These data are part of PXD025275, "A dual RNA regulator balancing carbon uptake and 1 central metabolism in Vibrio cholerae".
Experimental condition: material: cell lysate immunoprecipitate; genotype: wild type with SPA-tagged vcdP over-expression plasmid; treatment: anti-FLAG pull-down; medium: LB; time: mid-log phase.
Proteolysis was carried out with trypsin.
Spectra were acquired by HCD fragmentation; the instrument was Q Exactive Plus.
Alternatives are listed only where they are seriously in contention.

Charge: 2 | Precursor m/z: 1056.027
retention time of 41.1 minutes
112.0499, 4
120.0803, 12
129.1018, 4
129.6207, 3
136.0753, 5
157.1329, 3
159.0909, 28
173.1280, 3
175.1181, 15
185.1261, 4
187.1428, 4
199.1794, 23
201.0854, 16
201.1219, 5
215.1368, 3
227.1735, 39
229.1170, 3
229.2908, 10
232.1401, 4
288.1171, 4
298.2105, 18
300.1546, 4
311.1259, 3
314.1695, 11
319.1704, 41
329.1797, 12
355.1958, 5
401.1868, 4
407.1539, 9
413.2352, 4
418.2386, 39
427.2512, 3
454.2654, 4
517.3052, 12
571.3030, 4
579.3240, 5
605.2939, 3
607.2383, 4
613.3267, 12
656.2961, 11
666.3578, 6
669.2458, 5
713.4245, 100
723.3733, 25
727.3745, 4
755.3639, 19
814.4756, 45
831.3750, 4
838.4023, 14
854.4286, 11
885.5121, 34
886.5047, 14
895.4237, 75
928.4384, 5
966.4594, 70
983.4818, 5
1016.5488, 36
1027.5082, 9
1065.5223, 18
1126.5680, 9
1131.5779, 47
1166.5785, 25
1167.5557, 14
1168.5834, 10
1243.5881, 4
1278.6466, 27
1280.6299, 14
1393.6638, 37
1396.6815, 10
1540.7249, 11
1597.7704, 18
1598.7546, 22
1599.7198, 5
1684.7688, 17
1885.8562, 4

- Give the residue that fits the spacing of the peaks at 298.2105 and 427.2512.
  The gap is 129.0407, which matches glutamate (E), residue mass 129.0426.

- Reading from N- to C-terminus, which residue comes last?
  It is arginine (R).

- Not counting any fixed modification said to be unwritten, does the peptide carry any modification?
  No.

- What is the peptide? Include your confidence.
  {"ILAESGFDFDMATPVVVSGR": 0.99}

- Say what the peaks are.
  713.4245 -> y7, 1131.5779 -> y11, 814.4756 -> y8, 319.1704 -> y3, 227.1735 -> b2, 418.2386 -> y4, 1393.6638 -> y13, 1016.5488 -> y10, 885.5121 -> y9, 1278.6466 -> y12, 199.1794 -> a2, 1597.7704 -> y15, 298.2105 -> b3, 1684.7688 -> y16, 201.0854 -> internal-AE, 175.1181 -> y1, 120.0803 -> imm(F), 517.3052 -> y5, 314.1695 -> internal-LAE, 1540.7249 -> y14, 407.1539 -> internal-SGFD, 232.1401 -> y2, 288.1171 -> internal-AES, 185.1261 -> internal-LA, 571.3030 -> b6, 427.2512 -> b4, 157.1329 -> internal-LA-28

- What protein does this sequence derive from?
  Chemotaxis phosphatase CheX-like domain-containing protein (VC_0377, Q9KUY1), residues 103 to 122.

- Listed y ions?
  y1, y2, y3, y4, y5, y7, y8, y9, y10, y11, y12, y13, y14, y15 and y16.